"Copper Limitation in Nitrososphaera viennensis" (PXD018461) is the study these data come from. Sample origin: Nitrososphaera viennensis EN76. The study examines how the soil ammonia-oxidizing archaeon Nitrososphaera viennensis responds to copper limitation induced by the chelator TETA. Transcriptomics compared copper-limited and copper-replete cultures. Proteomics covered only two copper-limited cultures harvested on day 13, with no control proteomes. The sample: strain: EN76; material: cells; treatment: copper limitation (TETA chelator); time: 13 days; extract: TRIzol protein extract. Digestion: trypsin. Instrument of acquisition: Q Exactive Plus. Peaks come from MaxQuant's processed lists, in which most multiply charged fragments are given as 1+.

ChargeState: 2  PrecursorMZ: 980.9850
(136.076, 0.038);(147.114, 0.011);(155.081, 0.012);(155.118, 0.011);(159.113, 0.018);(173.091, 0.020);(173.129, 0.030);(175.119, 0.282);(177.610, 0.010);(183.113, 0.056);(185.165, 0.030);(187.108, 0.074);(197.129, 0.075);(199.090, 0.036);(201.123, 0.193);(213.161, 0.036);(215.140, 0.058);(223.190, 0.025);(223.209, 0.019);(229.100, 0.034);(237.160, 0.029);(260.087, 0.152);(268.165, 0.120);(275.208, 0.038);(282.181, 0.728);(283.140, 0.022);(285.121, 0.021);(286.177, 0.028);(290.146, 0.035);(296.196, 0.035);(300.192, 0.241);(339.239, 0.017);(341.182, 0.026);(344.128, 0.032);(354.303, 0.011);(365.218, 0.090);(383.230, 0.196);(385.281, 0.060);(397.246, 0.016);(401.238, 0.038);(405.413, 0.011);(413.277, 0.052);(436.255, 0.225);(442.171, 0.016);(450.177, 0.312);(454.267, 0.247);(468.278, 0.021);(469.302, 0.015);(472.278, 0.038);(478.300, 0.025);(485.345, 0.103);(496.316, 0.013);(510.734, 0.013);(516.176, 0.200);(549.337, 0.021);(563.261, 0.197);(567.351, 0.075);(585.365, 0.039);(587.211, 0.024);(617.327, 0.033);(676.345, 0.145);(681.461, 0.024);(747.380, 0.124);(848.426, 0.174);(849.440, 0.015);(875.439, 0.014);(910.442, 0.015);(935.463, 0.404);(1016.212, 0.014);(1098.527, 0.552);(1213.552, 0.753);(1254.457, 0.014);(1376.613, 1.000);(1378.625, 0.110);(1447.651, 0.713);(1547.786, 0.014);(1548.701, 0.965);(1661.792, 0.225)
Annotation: y1 +R at 175.12, y2 +D at 290.15, y3 +C[+57.0215] at 450.18, y4 +I at 563.26, y5 +L at 676.35, y6 +A at 747.38, y7 +T at 848.43, y8 +S at 935.46, y9 +Y at 1098.53, y10 +D at 1213.55, y11 +Y at 1376.61, y12 +A at 1447.65, y13 +T at 1548.70, y14 +L at 1661.79, b2 +IS at 201.12, b3 +V at 300.19, b4 +L at 413.28, b6 +TA at 585.37, b2-H2O at 183.11, b3-H2O at 282.18, b5-H2O at 496.32, b6-H2O at 567.35, a2 at 173.13, a4 at 385.28, int. TA-H2O at 155.08, int. SV-CO at 159.11, int. TA at 173.09, int. VL-CO at 185.17, int. SV at 187.11, int. LT-H2O at 197.13, int. VL at 213.16, int. LT at 215.14, int. LTA-H2O at 268.17, int. LTA at 286.18, int. SVLT at 401.24, imm Y at 136.08
Match: ISVLTAYDYSTALIC[+57.0215]DR (prob. 99%)
Mass error: -2.9 ppm
Backbone bonds with an ion: 15 of 16
Source protein: 3-methyl-2-oxobutanoate hydroxymethyltransferase (panB, A0A060HQJ9)
Location: 23-39
Measured neutral mass: 1959.955 Da
Residues the ladder does not order: I1-S2